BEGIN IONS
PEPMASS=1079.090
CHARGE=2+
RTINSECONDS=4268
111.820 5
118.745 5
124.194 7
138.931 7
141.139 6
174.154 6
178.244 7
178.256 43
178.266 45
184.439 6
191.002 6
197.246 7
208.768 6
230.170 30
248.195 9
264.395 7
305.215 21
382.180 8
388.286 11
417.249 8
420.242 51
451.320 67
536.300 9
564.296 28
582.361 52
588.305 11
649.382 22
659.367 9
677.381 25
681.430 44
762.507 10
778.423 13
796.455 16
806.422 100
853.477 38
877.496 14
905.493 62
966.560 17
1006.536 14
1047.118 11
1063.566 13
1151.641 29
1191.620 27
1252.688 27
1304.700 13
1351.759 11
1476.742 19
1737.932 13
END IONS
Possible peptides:
  (+304.21)-DGSLEVTGQLGDVMK(+304.21) (0.99)
Mods: a TMTpro tag on the N-terminus and a TMTpro tag on K15
Calculated mass: 2156.1644 Da
Share of listed intensity explained: 74%
Backbone bonds with an ion: 13 of 14
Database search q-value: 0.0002
Source protein: Lon protease homolog, mitochondrial (Lonp1, Q8CGK3)
Protein's organism: Mus musculus
Assignments: [(451.320, "y1"), (582.361, "y2"), (681.430, "y3"), (796.455, "y4"), (853.477, "y5"), (966.560, "y6"), (1151.641, "y8"), (1252.688, "y9"), (1351.759, "y10"), (1737.932, "y14"), (420.242, "b1"), (564.296, "b3"), (677.381, "b4"), (806.422, "b5"), (905.493, "b6"), (1006.536, "b7"), (1063.566, "b8"), (1191.620, "b9"), (1304.700, "b10"), (1476.742, "b12"), (659.367, "b4-18"), (536.300, "a3"), (649.382, "a4"), (778.423, "a5"), (877.496, "a6"), (305.215, "whole tag")]

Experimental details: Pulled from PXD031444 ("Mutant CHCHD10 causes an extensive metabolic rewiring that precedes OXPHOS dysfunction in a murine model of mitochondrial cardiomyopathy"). The origin of the sample is Mus musculus. The sample: material: heart. Proteins were proteolysed with trypsin. The fragmentation method was HCD, and the measurements were made on Orbitrap Fusion Lumos.